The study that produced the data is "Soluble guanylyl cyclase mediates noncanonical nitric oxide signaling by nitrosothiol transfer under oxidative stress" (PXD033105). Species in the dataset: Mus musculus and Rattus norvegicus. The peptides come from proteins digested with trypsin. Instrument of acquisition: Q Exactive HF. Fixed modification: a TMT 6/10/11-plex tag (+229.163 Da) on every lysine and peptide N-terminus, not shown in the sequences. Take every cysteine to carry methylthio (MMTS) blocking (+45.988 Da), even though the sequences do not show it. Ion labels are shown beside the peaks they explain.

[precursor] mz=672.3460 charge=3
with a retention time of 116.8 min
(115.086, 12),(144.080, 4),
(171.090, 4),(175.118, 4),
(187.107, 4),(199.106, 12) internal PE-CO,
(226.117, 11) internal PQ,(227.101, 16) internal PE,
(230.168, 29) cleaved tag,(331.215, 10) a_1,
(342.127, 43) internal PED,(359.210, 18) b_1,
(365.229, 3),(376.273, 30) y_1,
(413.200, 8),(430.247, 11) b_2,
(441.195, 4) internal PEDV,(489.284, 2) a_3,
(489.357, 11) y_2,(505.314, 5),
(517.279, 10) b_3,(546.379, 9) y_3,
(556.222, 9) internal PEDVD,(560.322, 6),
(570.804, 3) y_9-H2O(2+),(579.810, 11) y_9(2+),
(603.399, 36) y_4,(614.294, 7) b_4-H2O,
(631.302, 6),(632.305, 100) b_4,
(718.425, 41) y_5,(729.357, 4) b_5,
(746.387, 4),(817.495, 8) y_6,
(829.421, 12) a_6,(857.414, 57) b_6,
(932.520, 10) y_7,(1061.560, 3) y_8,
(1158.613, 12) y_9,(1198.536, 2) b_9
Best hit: EASDPQPEDVDGGLK, 0.99
PTMs: only the fixed ones
Calculated monoisotopic mass: 2014.0261 Da
Mass error: -4.9 ppm
Cleavages seen: 14 of 14
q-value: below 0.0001
Precursor neutral mass: 2014.016 Da